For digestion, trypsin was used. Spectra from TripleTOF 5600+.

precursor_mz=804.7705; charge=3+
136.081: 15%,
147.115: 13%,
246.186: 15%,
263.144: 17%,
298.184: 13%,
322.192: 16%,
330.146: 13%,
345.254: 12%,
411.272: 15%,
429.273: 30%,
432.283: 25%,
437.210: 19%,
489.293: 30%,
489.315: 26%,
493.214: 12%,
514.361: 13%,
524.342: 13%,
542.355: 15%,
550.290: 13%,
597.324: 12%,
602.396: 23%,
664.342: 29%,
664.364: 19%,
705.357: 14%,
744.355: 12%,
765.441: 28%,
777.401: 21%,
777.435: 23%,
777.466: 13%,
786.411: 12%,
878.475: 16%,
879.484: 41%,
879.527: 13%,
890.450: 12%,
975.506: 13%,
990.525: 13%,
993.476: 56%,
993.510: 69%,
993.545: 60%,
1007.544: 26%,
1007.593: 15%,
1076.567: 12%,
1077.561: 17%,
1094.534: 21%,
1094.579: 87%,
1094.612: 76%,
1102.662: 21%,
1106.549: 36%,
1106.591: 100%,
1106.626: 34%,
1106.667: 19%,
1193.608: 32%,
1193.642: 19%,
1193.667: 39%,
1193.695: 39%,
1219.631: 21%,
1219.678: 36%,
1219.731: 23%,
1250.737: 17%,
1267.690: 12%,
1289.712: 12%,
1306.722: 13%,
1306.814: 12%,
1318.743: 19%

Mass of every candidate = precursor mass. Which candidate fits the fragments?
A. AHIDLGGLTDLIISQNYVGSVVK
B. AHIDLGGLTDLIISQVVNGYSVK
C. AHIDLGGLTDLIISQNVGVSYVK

It is A, AHIDLGGLTDLIISQNYVGSVVK. Matched ions (b and y): 17 for A, 15 for B and 15 for C.

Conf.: 98%
Peak identities: [(147.115, "y1"), (246.186, "y2"), (345.254, "y3"), (432.283, "y4"), (489.315, "y5"), (993.545, "y9"), (1193.642, "y11"), (597.324, "y11^2"), (1306.722, "y12"), (322.192, "b3"), (437.210, "b4"), (550.290, "b5"), (664.342, "b7"), (777.435, "b8"), (878.475, "b9"), (993.510, "b10"), (1106.591, "b11"), (1219.678, "b12"), (1289.712, "y12-NH3"), (975.506, "b10-H2O")]